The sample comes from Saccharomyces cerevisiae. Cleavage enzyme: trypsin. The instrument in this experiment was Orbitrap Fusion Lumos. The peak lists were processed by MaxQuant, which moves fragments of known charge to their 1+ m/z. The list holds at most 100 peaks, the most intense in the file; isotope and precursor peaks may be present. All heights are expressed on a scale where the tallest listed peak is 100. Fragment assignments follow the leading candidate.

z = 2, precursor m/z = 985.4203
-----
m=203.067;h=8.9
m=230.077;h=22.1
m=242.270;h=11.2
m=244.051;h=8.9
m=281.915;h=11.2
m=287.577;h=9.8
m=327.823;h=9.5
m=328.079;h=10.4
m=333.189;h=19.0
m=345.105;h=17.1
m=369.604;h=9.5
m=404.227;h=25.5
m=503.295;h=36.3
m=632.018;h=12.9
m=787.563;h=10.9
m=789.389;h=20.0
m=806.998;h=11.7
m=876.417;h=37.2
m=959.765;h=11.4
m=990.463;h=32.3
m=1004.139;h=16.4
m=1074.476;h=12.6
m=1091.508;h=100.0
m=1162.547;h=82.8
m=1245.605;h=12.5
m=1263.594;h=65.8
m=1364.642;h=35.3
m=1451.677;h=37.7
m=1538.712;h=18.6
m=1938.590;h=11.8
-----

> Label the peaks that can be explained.
y3 +SAR (333.189), y4 +A (404.227), y5 +V (503.295), y8 +GND (789.389), y9 +S (876.417), y10 +N (990.463), y11 +T (1091.508), y12 +A (1162.547), y13 +T (1263.594), y14 +T (1364.642), y15 +S (1451.677), y16 +S (1538.712), b2 +ND (230.077), b3 +D (345.105), y11-17 (1074.476), b3-17 (328.079), DS internal (203.067)

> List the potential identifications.
#1 NDDSSSTTATNSGNDVASAR (confidence 99%)

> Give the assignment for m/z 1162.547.
The ion y12 gives the peak at m/z 1162.547; it corresponds to the last 12 residues (ATNSGNDVASAR), charge 1+.

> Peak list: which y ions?
y3, y4, y5, y8, y9, y10, y11, y12, y13, y14, y15 and y16.

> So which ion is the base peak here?
The ion y11 accounts for m/z 1091.508: the last 11 residues (TNSGNDVASAR), charge 1+.

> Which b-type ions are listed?
b2 and b3.